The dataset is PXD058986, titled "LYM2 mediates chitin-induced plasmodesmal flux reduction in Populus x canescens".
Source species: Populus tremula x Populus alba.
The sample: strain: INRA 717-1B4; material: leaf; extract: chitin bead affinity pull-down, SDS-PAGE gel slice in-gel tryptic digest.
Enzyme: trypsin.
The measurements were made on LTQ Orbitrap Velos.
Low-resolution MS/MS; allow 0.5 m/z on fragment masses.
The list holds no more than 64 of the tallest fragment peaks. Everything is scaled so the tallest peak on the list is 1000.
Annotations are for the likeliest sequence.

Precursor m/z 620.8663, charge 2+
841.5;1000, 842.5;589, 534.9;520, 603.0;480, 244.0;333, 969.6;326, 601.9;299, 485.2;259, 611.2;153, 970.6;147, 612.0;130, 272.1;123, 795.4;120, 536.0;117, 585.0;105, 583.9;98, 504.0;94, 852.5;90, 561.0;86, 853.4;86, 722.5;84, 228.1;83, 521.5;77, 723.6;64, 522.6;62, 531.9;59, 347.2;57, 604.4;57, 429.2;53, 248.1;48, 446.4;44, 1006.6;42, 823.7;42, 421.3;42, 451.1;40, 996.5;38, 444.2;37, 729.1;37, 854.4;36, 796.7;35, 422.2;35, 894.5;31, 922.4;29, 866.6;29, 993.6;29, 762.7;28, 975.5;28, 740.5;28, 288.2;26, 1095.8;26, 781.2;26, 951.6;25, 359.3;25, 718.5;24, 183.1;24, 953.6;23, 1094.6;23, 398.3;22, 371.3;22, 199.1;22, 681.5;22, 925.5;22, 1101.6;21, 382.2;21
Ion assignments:
| m/z | ion |
|---|---|
| 244.0 | a2 |
| 248.1 | y2 |
| 272.1 | b2 |
| 347.2 | y3 |
| 382.2 | b3-18 |
| 421.3 | y8(2+) |
| 429.2 | y4-17 |
| 446.4 | y4 |
| 485.2 | y9(2+) |
| 534.9 | y10(2+) |
| 795.4 | b7 |
| 841.5 | y8 |
| 842.5 | y8 M+1 |
| 894.5 | b8 |
| 951.6 | y9-18 |
| 969.6 | y9 |
| 970.6 | y9 M+1 |
| 975.5 | b9-18 |
| 993.6 | b9 |
| 1094.6 | b10 |
Peptide: D[Carbamidomethyl]VKPANIVVTK (unlikely) or [Carbamidomethyl]-DVKPANIVVTK (unlikely) or [Carbamidomethyl]-DVKPANLVVTK (unlikely)
Neutral mass: 1239.718 Da